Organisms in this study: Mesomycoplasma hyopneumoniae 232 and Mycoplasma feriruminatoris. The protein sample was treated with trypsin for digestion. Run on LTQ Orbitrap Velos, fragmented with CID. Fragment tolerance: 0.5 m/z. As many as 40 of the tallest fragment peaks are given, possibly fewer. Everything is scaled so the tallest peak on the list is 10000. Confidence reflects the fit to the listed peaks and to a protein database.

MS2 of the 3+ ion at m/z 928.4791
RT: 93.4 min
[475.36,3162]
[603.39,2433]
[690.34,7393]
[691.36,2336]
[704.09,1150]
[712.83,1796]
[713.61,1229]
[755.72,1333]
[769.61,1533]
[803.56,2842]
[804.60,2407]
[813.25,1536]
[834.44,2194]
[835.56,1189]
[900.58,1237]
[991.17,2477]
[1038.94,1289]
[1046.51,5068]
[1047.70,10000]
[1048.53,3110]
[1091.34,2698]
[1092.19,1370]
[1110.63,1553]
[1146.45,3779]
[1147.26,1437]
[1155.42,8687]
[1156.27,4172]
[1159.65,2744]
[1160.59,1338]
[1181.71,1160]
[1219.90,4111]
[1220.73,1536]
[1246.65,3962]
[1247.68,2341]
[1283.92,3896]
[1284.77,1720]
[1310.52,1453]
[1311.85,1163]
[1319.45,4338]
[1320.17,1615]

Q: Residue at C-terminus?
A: Lysine [K].

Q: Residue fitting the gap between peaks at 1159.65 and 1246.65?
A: gap=87.00; residue=serine (S); residue mass=87.03

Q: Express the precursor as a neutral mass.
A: By the relation M = (m/z − 1.00728) × 3, M is 2782.415 Da.

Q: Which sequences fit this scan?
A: VHLDQAGIYLAEGGISLENLSQEQAK
Assignment confidence: 0.99

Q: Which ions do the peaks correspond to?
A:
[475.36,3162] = y4
[603.39,2433] = y5
[690.34,7393] = y6
[691.36,2336] = y6 13C
[704.09,1150] = b14-H2O++
[712.83,1796] = b14++
[713.61,1229] = ?
[755.72,1333] = ?
[769.61,1533] = b15++
[803.56,2842] = y7
[804.60,2407] = ?
[813.25,1536] = b16++
[834.44,2194] = b8
[835.56,1189] = b8 13C
[900.58,1237] = ?
[991.17,2477] = b19++
[1038.94,1289] = ?
[1046.51,5068] = y9
[1047.70,10000] = b20++
[1048.53,3110] = ?
[1091.34,2698] = b21++
[1092.19,1370] = ?
[1110.63,1553] = b10
[1146.45,3779] = ?
[1147.26,1437] = ?
[1155.42,8687] = b22++
[1156.27,4172] = ?
[1159.65,2744] = y10
[1160.59,1338] = y10 13C
[1181.71,1160] = b11
[1219.90,4111] = b23++
[1220.73,1536] = ?
[1246.65,3962] = y11
[1247.68,2341] = y11 13C
[1283.92,3896] = b24++
[1284.77,1720] = ?
[1310.52,1453] = ?
[1311.85,1163] = ?
[1319.45,4338] = b25++
[1320.17,1615] = ?

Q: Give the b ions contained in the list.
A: b8, b10, b11, b14, b15, b16, b19, b20, b21, b22, b23, b24 and b25.

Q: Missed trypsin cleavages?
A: There are none.

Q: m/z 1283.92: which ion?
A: The signal at m/z 1283.92 is annotated b24++: the first 24 residues (VHLDQAGIYLAEGGISLENLSQEQ), charge 2+.